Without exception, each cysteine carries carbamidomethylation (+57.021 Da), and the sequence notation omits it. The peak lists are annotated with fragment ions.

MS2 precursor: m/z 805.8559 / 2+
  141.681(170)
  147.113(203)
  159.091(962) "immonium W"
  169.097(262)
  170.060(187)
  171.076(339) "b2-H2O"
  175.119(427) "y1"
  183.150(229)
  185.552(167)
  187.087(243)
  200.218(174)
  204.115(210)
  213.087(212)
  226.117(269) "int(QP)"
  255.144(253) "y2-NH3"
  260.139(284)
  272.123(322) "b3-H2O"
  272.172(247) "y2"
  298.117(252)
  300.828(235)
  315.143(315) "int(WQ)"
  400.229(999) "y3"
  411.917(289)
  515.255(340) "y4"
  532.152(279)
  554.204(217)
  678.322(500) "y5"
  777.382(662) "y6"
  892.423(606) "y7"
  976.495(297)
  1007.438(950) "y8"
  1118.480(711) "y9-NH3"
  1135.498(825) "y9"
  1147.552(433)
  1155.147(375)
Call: STTWQDDVYDQPR - very strong
Mods: none | Molecular formula: C69H99N19O26 | Monoisotopic mass: 1609.7009 Da | Precursor error: -2.2 ppm | Matched intensity: 65% | Cleavages seen: 9 of 12 | Source protein: Protein YSC84 (MMYC01_200039, A0A150ASW2) | Residues the ladder does not order: S1-W4

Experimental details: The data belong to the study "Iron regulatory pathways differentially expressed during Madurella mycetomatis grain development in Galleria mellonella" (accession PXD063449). This sample is of Madurella mycetomatis origin. Sample conditions: strain: MM55; material: mycelia; treatment: iron limitation; time: 7 days; medium: iron-deplete yeast nitrogen base with glucose and glutamine, pH 6.5; extract: SDS lysate, FASP tryptic digest. The protease here was trypsin. These are HCD spectra acquired on Q Exactive.